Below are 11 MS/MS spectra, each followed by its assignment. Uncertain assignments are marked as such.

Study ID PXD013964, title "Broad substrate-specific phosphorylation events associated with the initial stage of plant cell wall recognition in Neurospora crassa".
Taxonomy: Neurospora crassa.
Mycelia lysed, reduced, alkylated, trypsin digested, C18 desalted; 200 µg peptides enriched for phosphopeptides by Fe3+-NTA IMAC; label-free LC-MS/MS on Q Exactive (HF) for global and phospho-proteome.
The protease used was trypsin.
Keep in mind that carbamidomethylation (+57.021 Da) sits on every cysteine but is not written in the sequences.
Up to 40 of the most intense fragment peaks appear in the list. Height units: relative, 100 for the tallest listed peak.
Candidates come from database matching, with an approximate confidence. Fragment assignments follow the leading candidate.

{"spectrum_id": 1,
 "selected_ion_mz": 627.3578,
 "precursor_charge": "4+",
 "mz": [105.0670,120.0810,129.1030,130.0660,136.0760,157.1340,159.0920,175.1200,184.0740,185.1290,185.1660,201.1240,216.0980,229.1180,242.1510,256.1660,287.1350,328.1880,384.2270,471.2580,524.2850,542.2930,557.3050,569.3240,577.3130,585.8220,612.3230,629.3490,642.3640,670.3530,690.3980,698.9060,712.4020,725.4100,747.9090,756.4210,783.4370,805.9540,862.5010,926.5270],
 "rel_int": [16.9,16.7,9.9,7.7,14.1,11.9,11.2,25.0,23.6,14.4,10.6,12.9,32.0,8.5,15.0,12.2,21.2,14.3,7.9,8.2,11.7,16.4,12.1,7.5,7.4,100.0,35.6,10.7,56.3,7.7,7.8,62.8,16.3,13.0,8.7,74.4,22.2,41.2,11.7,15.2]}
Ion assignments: y11^2 = 585.8220, y14^2 = 756.4210, y13^2 = 698.9060, y12^2 = 642.3640, y15^2 = 805.9540, y5-NH3 = 612.3230, b2 = 216.0980, y1 = 175.1200, b9 = 783.4370, b3 = 287.1350, b6 = 542.2930, b8 = 712.4020, y18^2 = 926.5270, internal ALG = 242.1510, internal AL = 185.1290, internal LVD = 328.1880, y6-NH3 = 725.4100, internal TV = 201.1240, internal ALA = 256.1660, y10^2 = 557.3050, internal AL-CO = 157.1340, b6-H2O = 524.2850, y16^2 = 862.5010, y5 = 629.3490, y14-NH3^2 = 747.9090, internal DL = 229.1180, b5 = 471.2580, internal QALA = 384.2270, y13-NH3^2 = 690.3980, y11-NH3^2 = 577.3130
Best hit: SQALAALGALVDLLGNGTVLPSNRR
P(correct): 0.99
Mods: none; Theoretical neutral mass: 2505.4027 Da; From protein: CCAAT-box-binding transcription factor (NCU09894, Q7S205); Residues: 376-400

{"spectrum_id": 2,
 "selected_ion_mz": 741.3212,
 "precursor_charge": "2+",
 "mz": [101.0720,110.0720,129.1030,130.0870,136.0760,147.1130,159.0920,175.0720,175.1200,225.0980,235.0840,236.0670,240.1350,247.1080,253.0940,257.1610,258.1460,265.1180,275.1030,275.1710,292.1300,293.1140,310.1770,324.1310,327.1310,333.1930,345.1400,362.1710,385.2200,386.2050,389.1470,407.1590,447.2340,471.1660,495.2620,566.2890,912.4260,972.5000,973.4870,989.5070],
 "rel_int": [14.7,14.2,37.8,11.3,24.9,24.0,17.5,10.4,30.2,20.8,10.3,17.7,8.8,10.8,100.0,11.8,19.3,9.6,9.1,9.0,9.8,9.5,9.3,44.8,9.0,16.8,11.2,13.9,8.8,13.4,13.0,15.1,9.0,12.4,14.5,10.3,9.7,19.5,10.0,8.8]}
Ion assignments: b2 = 253.0940, b3 = 324.1310, y1-H2O = 129.1030, Imm-Y = 136.0760, y1 = 147.1130, a2 = 225.0980, y2-NH3 = 258.1460, Imm-Q = 101.0720, Imm-H = 110.0720, y3-NH3 = 386.2050, b4 = 471.1660, y2-H2O = 257.1610, y1-NH3 = 130.0870, b2-H2O = 235.0840, y4 = 566.2890, internal YQ = 292.1300, y7 = 912.4260, y2 = 275.1710, y3-H2O = 385.2200
Best hit: DHAM(ox)VSCVYQQK
P(correct): 0.90
Mods: oxidation on M4; Theoretical neutral mass: 1480.6439 Da; From protein: rRNA 2'-O-methyltransferase fibrillarin (nop-1, Q9HE26); Residues: 307-318

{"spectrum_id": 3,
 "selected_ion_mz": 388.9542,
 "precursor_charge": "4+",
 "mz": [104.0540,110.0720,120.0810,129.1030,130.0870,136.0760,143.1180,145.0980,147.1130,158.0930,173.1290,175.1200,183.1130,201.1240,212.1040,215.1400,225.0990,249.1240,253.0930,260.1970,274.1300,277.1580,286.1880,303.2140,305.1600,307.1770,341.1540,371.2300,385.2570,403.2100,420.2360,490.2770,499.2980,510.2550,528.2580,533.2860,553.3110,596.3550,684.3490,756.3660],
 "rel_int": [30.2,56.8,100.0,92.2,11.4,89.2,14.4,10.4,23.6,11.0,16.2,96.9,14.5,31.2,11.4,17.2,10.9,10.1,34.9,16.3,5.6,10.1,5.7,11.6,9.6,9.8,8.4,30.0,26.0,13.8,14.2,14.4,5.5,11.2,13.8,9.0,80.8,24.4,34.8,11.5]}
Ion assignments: Imm-F = 120.0810, y1 = 175.1200, Imm-Y = 136.0760, y4 = 553.3110, Imm-H = 110.0720, internal DH = 253.0930, y5 = 684.3490, a2 = 201.1240, Imm-M = 104.0540, internal DHKF = 528.2580, y2 = 303.2140, b6 = 756.3660, y1-NH3 = 158.0930, internal DH-CO = 225.0990, y4^2 = 277.1580, y2-NH3 = 286.1880
Best hit: LDHKFDLMYSKR
P(correct): 0.90
Mods: none; Theoretical neutral mass: 1551.7868 Da; From protein: Tubulin alpha-A chain (tba-1, P38668); Residues: 397-408

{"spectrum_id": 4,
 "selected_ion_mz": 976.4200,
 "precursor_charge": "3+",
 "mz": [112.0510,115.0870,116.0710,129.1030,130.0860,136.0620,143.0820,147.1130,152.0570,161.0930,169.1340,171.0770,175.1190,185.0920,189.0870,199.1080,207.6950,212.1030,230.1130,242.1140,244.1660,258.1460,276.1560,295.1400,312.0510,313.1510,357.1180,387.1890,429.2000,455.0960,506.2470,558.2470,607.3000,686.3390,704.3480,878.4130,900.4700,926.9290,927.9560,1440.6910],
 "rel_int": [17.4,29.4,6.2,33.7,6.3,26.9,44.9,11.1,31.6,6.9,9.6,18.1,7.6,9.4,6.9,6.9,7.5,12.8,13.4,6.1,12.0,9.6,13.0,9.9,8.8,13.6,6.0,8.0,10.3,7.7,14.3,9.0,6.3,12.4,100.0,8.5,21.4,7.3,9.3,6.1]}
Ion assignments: y6 = 704.3480, b2 = 143.0820, y1-H2O = 129.1030, a2 = 115.0870, y8 = 900.4700, internal ST-H2O = 171.0770, y4 = 506.2470, b4-H2O = 313.1510, b3 = 230.1130, y2 = 276.1560, b3-H2O = 212.1030, y6-H2O = 686.3390, y1 = 147.1130, internal PTTE = 429.2000, y2-H2O = 258.1460, y3-H2O = 387.1890, internal ST-CO = 161.0930, internal ST = 189.0870, internal PT = 199.1080, y1-NH3 = 130.0860, y5 = 607.3000
Best hit: AASTNGSDSSATLKASTES(ph)T(ph)PVPTTEEK
P(correct): 0.10
Next best: AASTNGS(ph)DSSATLKASTEST(ph)PVPTTEEK, 0.10; AASTNGSDSSATLKAS(ph)TEST(ph)PVPTTEEK, 0.05; AASTNGSDSSATLKAST(ph)EST(ph)PVPTTEEK, 0.05
Localization is not certain.

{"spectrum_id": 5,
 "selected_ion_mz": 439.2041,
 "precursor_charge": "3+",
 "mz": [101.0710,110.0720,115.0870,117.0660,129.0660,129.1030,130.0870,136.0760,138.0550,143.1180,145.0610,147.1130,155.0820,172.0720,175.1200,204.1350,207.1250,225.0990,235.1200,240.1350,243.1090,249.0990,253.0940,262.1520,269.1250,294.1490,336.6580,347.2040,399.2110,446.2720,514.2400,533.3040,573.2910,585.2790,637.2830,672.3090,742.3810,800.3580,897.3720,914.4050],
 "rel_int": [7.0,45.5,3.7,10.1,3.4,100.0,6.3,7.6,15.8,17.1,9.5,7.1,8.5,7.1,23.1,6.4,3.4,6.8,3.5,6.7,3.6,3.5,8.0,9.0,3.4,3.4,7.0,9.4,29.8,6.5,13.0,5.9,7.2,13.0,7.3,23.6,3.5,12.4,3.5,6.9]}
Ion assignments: Imm-H = 110.0720, y3 = 399.2110, y6 = 672.3090, y1 = 175.1200, y5 = 585.2790, y4 = 514.2400, y8 = 800.3580, a2 = 117.0660, b2 = 145.0610, y2 = 262.1520, internal DH = 253.0940, internal NG = 172.0720, y6^2 = 336.6580, internal GA-CO = 101.0710, y9 = 914.4050, internal HS = 225.0990, internal NGA = 243.1090, y9-NH3 = 897.3720, internal GA = 129.0660
Best hit: GSSGLNGASADHSR
P(correct): 0.99
Mods: none; Theoretical neutral mass: 1314.5913 Da; From protein: MIF4G domain-containing protein (NCU07868, U9WGE0); Residues: 78-91

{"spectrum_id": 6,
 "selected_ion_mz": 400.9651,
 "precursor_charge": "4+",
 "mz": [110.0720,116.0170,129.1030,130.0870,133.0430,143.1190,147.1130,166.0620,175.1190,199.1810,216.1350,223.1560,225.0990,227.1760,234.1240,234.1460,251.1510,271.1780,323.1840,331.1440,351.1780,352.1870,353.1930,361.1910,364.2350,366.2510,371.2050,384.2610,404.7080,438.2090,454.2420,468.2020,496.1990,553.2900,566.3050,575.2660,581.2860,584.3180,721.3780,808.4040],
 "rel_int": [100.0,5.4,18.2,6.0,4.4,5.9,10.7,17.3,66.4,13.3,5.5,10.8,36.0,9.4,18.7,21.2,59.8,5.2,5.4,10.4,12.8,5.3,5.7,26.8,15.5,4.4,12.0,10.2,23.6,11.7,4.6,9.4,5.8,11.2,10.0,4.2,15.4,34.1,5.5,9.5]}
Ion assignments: Imm-H = 110.0720, b2 = 251.1510, internal SH = 225.0990, y6 = 584.3180, y7^2 = 361.1910, y8^2 = 404.7080, y2 = 234.1460, y1-H2O = 129.1030, b3 = 364.2350, b5 = 581.2860, internal HGGV = 351.1780, y3 = 371.2050, a5 = 553.2900, a2 = 223.1560, y1 = 147.1130, internal LCG = 331.1440, y6-H2O = 566.3050, y8 = 808.4040, internal HLCG = 468.2020, y1-NH3 = 130.0870, y3-H2O = 353.1930, y7 = 721.3780, y2-H2O = 216.1350, y7-H2O^2 = 352.1870, y9^2 = 454.2420, Imm-C(cam) = 133.0430
Best hit: LHLCGLVSHGGVHSK
P(correct): 0.99
Mods: only the fixed ones; Theoretical neutral mass: 1599.8304 Da; From protein: 2,3-bisphosphoglycerate-independent phosphoglycerate mutase (emp-6, Q7S5B2); Residues: 116-130

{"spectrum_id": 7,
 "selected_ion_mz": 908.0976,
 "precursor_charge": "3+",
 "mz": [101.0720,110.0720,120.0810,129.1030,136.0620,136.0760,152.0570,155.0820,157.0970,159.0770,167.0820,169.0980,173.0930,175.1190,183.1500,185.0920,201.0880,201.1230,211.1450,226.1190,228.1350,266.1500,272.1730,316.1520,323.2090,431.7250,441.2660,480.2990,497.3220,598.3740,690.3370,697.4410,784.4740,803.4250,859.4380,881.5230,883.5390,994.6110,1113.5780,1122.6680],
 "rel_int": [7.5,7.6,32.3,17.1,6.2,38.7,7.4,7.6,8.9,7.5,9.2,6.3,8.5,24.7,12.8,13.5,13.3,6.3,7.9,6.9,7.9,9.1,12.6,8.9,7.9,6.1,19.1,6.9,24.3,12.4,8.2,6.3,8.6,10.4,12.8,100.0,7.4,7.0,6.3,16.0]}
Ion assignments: y8 = 881.5230, Imm-Y = 136.0760, y1 = 175.1190, y4 = 497.3220, y8^2 = 441.2660, internal VG-CO = 129.1030, y11 = 1122.6680, internal PS = 185.0920, b2 = 201.0880, internal LP-CO = 183.1500, y5 = 598.3740, internal PS-H2O = 167.0820, internal VG = 157.0970, y7 = 784.4740, a2 = 173.0930, internal VGA = 228.1350, internal LP = 211.1450, internal PPK = 323.2090, y9 = 994.6110, y4-NH3 = 480.2990, y6 = 697.4410, internal VT = 201.1230
Best hit: AES(ph)PSDRSPDSEYVGALPSVTPPKR
P(correct): 0.45
Next best: AESPSDRS(ph)PDSEYVGALPSVTPPKR, 0.25; AESPS(ph)DRSPDSEYVGALPSVTPPKR, 0.10; AESPSDRSPDS(ph)EYVGALPSVTPPKR, 0.05
Localization is not certain.
From protein: Triacylglycerol lipase (NCU02148, Q7SER8); Residues: 576-600

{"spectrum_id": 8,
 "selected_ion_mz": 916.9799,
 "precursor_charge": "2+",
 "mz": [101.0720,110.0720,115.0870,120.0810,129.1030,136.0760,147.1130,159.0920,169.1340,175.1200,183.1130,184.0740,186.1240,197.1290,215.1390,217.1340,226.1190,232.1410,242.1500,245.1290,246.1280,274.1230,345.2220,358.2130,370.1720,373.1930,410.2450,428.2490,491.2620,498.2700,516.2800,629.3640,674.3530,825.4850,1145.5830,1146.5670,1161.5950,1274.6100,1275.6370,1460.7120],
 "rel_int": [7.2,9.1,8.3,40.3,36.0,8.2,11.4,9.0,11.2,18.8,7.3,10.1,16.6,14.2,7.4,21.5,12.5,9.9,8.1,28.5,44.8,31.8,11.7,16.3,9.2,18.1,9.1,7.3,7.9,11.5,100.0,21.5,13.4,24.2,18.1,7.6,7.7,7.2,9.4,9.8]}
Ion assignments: y6 = 516.2800, Imm-F = 120.0810, y1-H2O = 129.1030, y9 = 825.4850, y7 = 629.3640, internal PFL = 358.2130, y6-H2O = 498.2700, y1 = 147.1130, internal PGSGA = 370.1720
Best hit: SSTPFLFNNPVLPGSGAK
P(correct): 0.60

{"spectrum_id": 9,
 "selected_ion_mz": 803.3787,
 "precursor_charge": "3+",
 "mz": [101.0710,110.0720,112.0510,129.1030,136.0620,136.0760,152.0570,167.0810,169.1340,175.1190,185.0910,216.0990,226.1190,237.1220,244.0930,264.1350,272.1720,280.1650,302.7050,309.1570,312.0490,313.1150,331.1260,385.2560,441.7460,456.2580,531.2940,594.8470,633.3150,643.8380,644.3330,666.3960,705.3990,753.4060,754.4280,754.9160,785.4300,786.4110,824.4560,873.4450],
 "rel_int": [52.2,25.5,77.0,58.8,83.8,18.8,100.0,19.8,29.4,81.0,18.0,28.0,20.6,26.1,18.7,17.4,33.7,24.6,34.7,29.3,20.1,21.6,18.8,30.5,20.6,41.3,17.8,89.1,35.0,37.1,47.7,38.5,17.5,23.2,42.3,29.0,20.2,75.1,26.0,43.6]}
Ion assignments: y1 = 175.1190, y8 = 786.4110, y9 = 873.4450, b6 = 633.3150, Imm-H = 110.0720, y5 = 531.2940
Best hit: HSSHLAPET(ph)PTSPLSPASPSATR
P(correct): 0.30
Next best: HSSHLAPETPTS(ph)PLSPASPSATR, 0.20; HSSHLAPETPT(ph)SPLSPASPSATR, 0.05
Localization is not certain.

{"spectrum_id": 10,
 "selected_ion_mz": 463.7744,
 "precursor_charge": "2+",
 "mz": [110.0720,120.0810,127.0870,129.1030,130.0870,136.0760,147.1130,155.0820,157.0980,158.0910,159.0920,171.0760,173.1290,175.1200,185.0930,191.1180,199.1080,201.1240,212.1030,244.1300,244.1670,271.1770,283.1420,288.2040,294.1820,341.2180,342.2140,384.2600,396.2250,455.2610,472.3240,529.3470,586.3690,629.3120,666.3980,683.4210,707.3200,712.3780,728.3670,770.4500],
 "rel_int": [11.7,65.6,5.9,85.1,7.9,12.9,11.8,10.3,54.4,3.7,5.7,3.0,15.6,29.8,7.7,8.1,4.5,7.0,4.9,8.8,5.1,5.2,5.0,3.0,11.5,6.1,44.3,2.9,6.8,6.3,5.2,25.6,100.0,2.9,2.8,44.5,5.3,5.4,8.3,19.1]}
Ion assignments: y6 = 586.3690, a2 = 129.1030, b2 = 157.0980, y7 = 683.4210, y7^2 = 342.2140, y1 = 175.1200, y5 = 529.3470, y8 = 770.4500, internal PG = 155.0820, b3 = 244.1300, internal SP = 185.0930, internal PGGAL = 396.2250, prec-NH3^2 = 455.2610, internal PG-CO = 127.0870, y4 = 472.3240, y2-NH3 = 271.1770, internal PGGA = 283.1420, internal PGG = 212.1030, y1-NH3 = 158.0910, y2 = 288.2040, y3-NH3 = 384.2600, y7-NH3 = 666.3980
Best hit: GVSPGGALLR
P(correct): 0.99
Mods: none; Theoretical neutral mass: 925.5345 Da; From protein: Small ribosomal subunit protein bS1m (mrp51, A7UWX2); Residues: 6-15

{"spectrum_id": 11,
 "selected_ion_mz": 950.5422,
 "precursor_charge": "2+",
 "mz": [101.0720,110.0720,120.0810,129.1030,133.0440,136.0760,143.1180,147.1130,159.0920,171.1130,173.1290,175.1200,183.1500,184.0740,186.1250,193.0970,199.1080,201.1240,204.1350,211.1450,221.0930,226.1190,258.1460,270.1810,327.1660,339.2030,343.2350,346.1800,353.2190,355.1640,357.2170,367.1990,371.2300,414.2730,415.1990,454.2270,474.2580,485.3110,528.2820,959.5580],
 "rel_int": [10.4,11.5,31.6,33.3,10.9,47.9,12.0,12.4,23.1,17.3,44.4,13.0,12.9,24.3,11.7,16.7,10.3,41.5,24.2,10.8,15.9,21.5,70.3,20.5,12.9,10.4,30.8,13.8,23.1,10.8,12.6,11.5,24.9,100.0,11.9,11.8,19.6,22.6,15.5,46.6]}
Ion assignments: y4 = 414.2730, b3 = 258.1460, y9 = 959.5580, a2 = 173.1290, b2 = 201.1240, y1-H2O = 129.1030, Imm-F = 120.0810, a4 = 343.2350, b4 = 371.2300, y2 = 204.1350, b4-H2O = 353.2190, internal VGL = 270.1810, internal GL = 171.1130, internal PFT = 346.1800, internal IP-CO = 183.1500, internal GLVS = 357.2170, y1 = 147.1130, internal GL-CO = 143.1180, y2-H2O = 186.1250, internal IP = 211.1450, internal PT = 199.1080
Best hit: TVGLVSPTSVPFTSIPLGK
P(correct): 0.90
Mods: none; Theoretical neutral mass: 1899.0717 Da; From protein: WD repeat containing protein 36 (NCU07011, Q7S8D5); Residues: 47-65